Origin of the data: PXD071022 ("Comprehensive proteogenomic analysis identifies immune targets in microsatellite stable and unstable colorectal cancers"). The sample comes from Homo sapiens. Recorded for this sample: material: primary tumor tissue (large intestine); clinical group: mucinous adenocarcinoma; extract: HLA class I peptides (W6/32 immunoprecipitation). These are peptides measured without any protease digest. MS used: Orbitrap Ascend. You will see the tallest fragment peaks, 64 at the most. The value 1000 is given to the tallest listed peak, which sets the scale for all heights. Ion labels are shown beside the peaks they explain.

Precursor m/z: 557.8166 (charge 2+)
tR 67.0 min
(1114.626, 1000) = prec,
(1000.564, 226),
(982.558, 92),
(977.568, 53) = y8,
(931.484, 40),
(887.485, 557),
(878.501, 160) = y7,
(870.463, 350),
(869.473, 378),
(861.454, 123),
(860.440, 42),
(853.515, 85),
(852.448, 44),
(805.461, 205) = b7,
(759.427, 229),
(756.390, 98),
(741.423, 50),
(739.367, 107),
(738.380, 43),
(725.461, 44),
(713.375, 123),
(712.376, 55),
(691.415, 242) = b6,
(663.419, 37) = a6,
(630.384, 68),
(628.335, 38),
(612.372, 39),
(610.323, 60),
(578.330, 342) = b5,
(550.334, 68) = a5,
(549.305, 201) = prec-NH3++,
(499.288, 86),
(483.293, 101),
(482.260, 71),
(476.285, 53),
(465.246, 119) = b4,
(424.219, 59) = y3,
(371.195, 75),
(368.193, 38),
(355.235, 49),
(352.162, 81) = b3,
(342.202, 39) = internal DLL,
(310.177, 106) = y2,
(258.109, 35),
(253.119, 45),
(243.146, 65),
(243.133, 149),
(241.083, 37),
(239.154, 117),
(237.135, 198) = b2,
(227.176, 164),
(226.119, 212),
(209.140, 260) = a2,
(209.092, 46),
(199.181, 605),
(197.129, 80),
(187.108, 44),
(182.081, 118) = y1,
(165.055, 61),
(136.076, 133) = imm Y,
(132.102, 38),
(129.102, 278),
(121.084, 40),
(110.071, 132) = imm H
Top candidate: HVDLLINKY
Confidence in the match: very high
PTMs: none; Monoisotopic mass: 1113.6182 Da; Precursor mass error: +0.4 ppm; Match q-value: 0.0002; Source protein: Sterol carrier protein 2 (SCP2, P22307); Residues: 143-151
Apparently also in the isolation window: ILQEKLQEI (2+, m/z 557.33): y1 132.10, b2 227.18, b3 355.24, b5 612.37, y5 630.38, b6 725.46, y6 759.43, b7 853.52, y7 887.49, b8 982.56, y8 1000.56